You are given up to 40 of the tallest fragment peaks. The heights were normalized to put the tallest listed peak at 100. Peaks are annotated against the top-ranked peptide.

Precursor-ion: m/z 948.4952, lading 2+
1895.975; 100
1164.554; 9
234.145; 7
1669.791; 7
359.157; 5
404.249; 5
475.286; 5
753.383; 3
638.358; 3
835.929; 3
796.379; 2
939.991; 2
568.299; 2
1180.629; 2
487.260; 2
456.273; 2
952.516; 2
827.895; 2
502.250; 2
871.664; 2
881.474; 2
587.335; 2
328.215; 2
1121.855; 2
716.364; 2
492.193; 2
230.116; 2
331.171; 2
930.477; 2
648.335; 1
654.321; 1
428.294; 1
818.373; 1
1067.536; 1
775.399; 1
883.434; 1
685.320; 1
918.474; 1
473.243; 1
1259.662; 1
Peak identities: y2 +SK 234.145, y4 +GI 404.249, y5 +A 475.286, y6 +Y 638.358, y7 +D 753.383, y8 +K 881.474, y9 +A 952.516, y10 +D 1067.536, y11 +L 1180.629, y15 1669.791, b4 456.273, b6 +EM 716.364, y16-NH3++ 883.434, b5-NH3 568.299, prec-NH3++ 939.991, prec 1895.975, internal TQE 359.157
Likeliest peptide: LITQEMLDAKDYAGISK
Match probability: 99%
PTMs: none; Calculated monoisotopic mass: 1894.9710 Da; Mass error: +2.5 ppm; Share of listed intensity explained: 78%; Backbone bonds with an ion: 11 of 16; Protein's organism: Caulobacter vibrioides; Neutral mass: 1894.976 Da

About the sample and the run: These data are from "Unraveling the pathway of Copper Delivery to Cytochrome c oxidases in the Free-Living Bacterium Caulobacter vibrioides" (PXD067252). Organism: Caulobacter vibrioides NA1000. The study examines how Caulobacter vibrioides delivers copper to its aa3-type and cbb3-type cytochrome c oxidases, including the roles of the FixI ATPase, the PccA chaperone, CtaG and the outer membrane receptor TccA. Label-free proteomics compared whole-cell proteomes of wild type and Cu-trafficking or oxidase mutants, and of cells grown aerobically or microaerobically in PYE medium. Recorded for this sample: strain: NA1000; material: whole cells. Peptides were generated by digestion with trypsin. Mass spectrometer: timsTOF Pro.